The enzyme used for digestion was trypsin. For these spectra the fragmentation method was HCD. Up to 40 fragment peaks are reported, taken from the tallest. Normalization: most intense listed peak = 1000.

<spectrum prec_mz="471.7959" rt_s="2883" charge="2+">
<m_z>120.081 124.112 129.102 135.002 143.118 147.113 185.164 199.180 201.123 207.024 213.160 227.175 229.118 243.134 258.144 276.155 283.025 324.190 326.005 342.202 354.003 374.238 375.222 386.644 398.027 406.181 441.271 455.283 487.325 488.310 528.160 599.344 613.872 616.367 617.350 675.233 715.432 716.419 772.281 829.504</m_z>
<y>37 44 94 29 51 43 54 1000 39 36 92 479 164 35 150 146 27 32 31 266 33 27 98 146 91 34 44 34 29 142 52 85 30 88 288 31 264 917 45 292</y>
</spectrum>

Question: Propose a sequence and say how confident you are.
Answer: LLVELVQ[+0.9840]K 0.99

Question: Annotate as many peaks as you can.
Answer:
y1-H2O	129.10
y1	147.11
int LV-CO	185.16
a2	199.18
int VE-CO	201.12
int LV	213.16
b2	227.18
int VE	229.12
int EL	243.13
y2-H2O	258.14
y2	276.16
int LVE-H2O	324.19
int LVE	342.20
y3	375.22
int VELV	441.27
b4	455.28
y4	488.31
y5-H2O	599.34
y5	617.35
y6	716.42
y7	829.50

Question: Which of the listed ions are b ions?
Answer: b2 and b4.

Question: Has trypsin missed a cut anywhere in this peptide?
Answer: No site was missed.

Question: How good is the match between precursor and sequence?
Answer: Expected m/z 471.7971; deviation -2.6 ppm.